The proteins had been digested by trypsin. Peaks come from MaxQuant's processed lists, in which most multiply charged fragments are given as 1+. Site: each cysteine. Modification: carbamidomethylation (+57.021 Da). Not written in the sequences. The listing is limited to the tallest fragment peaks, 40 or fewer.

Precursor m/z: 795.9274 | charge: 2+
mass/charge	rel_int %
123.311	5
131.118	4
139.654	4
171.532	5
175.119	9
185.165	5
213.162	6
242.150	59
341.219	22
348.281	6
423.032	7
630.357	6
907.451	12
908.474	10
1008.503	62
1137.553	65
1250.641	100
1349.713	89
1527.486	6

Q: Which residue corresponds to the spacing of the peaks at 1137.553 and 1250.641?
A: The gap equals 113.088 and corresponds to leucine or isoleucine (L/I), which has a residue mass of 113.084.

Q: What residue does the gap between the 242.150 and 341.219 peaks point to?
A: Measured gap 99.069 versus residue mass 99.068: a match to valine (V).

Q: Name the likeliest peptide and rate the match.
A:
* LQVLETYNNVLER - 0.99

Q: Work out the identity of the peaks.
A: y1 at 175.119; int(VL-CO) at 185.165; int(VL) at 213.162; b2 at 242.150; b3 at 341.219; y5 at 630.357; y8 at 1008.503; y9 at 1137.553; y10 at 1250.641; y11 at 1349.713